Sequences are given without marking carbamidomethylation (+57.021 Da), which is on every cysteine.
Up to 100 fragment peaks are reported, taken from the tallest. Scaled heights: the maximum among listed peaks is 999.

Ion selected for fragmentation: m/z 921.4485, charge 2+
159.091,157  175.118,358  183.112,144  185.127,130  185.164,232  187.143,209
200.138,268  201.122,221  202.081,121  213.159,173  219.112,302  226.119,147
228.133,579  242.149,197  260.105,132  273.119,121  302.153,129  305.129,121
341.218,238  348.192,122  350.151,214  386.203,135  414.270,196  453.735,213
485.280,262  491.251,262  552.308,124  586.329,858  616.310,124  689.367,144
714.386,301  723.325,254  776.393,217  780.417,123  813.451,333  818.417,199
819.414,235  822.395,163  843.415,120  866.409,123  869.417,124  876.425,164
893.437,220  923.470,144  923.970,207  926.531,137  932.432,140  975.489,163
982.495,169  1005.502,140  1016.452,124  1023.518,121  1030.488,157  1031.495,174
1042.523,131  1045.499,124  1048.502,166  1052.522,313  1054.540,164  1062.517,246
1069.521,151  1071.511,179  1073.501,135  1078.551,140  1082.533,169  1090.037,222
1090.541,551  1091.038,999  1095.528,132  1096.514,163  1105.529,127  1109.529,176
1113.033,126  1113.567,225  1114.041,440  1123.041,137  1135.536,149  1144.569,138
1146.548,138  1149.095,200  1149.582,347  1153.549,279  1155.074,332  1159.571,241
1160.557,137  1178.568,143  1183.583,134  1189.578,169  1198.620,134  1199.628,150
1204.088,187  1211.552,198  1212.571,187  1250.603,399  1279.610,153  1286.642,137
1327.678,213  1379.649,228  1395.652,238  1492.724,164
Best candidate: FAMLETSSVDDDLASLK
Probability: 90%
Chemical formula: C79H128N18O30S; Calculated monoisotopic mass: 1840.8764 Da; Intensity explained: 10%; Stretches of unproven order: F1-A2, T6-S7, D10-K17
Fragment matches: 876.425: y8, 975.489: y9, 1062.517: y10, 1250.603: y12, 1379.649: y13, 1492.724: y14, 219.112: b2, 350.151: b3, 1045.499: y10-17

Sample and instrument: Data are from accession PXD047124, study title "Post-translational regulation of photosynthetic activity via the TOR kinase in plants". The analysed material came from Nicotiana benthamiana. Sample conditions: material: leaf; treatment: vehicle (DMSO). Proteins were subjected to digestion with trypsin. Peptides were fragmented with HCD and the spectra were recorded on Q Exactive.